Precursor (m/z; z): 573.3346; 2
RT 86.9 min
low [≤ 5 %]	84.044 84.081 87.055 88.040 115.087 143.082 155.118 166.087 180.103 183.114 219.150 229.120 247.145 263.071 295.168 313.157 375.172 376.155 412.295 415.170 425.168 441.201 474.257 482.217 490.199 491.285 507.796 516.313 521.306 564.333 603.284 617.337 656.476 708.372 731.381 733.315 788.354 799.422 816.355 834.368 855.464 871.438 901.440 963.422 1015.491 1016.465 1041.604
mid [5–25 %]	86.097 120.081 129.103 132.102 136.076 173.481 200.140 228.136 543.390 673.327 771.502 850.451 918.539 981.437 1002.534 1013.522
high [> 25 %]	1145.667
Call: NLM[Oxidation]DIKIGLL (60%) / NIM[Oxidation]DIKIGLL (35%)
Mass alone cannot separate the I and L versions.
What each peak is for the leading candidate: y1 +L 132.102; y5 543.390; y6 +I 656.476; y7 +D 771.502; y8 +M[Oxidation] 918.539; y9++ +L 516.313; b2 +NL 228.136; b3 +M[Oxidation] 375.172; b4 +D 490.199; b5 +I 603.284; b6 +K 731.381; a1 87.055; a2 200.140; precursor-H2O++ 564.333; precursor 1145.667; int(LM[Oxidation]D) 376.155; int(IKIG) 412.295; immonium K-NH3 84.081; immonium L/I 86.097; immonium D 88.040
Apparently also in the isolation window: AAFGDKIFYI (2+), giving b2 143.082; y2 295.168; b8 850.451; y7 855.464; y8 1002.534; b9 1013.522

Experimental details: organism=Homo sapiens. Experimental condition: run type: fraction series; strain: SK-N-MC expressing HLA-A*02:01; material: cells; health: Ewing sarcoma; treatment: untreated; extract: HLA class I peptides (bb7.2 immunoprecipitation); fraction: 5. Enzyme: none (no digestion step). The mass spectrometer used for acquisition was Orbitrap Fusion.